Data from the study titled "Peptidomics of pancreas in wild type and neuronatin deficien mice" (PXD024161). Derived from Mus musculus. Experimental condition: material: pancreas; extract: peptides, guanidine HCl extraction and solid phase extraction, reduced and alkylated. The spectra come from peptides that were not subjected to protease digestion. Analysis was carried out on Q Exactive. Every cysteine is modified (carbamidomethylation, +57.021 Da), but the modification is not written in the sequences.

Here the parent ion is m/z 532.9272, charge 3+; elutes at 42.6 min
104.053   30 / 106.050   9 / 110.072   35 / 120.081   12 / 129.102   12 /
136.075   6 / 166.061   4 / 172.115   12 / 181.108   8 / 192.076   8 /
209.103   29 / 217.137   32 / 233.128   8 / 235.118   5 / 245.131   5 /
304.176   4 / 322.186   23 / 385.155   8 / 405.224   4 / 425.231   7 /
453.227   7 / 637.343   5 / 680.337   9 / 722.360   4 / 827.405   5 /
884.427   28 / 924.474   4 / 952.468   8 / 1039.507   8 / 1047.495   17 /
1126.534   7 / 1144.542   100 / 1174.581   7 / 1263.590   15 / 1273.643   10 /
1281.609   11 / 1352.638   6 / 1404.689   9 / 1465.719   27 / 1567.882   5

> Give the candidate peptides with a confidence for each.
1. MLAHPYGFTRVMSS [almost certain]

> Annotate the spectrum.
Imm-M 104.053, y1+ 106.050, Imm-H 110.072, Imm-F 120.081, Imm-Y 136.075, int. AH-CO 181.108, int. AH 209.103, a2+ 217.137, int. HP 235.118, b2+ 245.131, int. LAH 322.186, int. FTR 405.224, a4+ 425.231, b4+ 453.227, y6+ 680.337, int. PYGFTR 722.360, y7+ 827.405, y8+ 884.427, y9+ 1047.495, y10-H2O+ 1126.534, y10+ 1144.542, b10+ 1174.581, y11-H2O+ 1263.590, b11+ 1273.643, y11+ 1281.609, y12+ 1352.638, b12+ 1404.689, y13+ 1465.719

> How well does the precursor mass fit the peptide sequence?
The theoretical value, m/z 532.9269, yields a relative error of +0.6 ppm.

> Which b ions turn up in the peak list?
b2, b4, b10, b11 and b12.